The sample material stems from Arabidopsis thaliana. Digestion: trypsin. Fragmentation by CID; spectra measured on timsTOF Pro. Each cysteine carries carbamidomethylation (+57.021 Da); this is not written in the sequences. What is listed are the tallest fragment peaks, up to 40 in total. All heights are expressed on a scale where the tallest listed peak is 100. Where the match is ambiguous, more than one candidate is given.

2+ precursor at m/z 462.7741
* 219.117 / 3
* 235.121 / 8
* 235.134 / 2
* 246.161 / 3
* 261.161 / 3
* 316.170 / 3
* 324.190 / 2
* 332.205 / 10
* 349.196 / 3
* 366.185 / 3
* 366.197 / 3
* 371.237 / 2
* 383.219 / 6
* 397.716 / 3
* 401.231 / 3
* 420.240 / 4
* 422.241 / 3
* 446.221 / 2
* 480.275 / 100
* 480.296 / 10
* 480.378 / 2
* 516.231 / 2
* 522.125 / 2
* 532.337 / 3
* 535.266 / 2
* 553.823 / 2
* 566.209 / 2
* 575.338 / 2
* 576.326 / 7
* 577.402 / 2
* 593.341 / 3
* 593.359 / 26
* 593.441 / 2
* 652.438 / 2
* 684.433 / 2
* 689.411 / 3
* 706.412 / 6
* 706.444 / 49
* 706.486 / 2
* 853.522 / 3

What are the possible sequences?
AFLLPHAR [near certain]

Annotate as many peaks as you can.
internal PH	235.121
internal FL	261.161
y3-NH3	366.185
y3	383.219
y4	480.275
y5-NH3	576.326
y5	593.359
y6-NH3	689.411
y6	706.444

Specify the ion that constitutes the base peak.
Ion y4 is the peak at m/z 480.275: the last 4 residues (PHAR), charge 1+.